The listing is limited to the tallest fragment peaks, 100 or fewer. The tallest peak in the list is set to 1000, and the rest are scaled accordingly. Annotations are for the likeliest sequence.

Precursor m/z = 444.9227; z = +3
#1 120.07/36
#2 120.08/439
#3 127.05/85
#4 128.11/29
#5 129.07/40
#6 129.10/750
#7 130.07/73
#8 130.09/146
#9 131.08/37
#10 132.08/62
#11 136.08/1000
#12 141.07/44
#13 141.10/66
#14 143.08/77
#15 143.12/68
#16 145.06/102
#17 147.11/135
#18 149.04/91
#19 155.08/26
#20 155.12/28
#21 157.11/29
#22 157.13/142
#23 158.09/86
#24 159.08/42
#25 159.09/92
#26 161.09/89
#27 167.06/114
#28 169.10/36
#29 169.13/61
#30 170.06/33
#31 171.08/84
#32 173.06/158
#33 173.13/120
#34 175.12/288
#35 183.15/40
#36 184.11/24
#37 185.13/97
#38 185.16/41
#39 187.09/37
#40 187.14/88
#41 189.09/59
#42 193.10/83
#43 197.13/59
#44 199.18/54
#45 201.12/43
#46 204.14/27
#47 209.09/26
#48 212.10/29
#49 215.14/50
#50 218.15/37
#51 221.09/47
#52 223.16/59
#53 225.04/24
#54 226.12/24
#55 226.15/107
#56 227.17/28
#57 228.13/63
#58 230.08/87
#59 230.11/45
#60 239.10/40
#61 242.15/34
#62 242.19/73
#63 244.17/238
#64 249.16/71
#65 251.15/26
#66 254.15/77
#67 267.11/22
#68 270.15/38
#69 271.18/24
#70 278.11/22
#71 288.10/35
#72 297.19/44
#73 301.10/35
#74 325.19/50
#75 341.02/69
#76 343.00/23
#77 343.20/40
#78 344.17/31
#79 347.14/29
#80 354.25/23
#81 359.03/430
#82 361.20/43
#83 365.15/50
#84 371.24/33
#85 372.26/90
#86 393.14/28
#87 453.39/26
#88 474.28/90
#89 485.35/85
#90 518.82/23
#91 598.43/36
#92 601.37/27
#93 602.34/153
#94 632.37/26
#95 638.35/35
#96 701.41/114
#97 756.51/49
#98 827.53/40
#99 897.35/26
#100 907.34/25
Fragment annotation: y_1 at 147.11, y_2 at 244.17, y_3 at 372.26, y_4 at 485.35, y_5 at 598.43, y_7 at 756.51, y_8 at 827.53, b_2 at 173.06, b_3 at 230.08, b_4 at 393.14, y_1-H2O at 129.10, y_1-NH3 at 130.09, y_2-H2O at 226.15, y_3-H2O at 354.25, a_2 at 145.06, a_4 at 365.15, AGT-H2O internal at 212.10, AGT internal at 230.11, IAG internal at 242.15, GGY internal at 278.11, IAGT internal at 343.20, Y immonium at 136.08
Peptide call: DGGYIAGTIIKPK 99%
Modified residues: none | Calculated monoisotopic mass: 1331.7449 Da | Error: +1.0 ppm | Backbone bonds with an ion: 10 of 12 | Observed mass: 1331.746 Da | Residues the ladder does not order: D1-G2, G7-T8

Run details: Experimental condition: organism: polyphosphate accumulating organism enrichment (Ca. Accumulibacter, Dechloromonas); material: extracellular polymeric substances of enrichment biomass; treatment: 13C-acetate labelling; medium: mineral medium with acetate and yeast extract; setting: anaerobic-aerobic sequencing batch reactor, end of aerobic phase; extract: alkaline EPS extraction (0.1 M NaOH, 80 °C). Proteolysis: trypsin. Data were collected with HCD fragmentation on Q Exactive.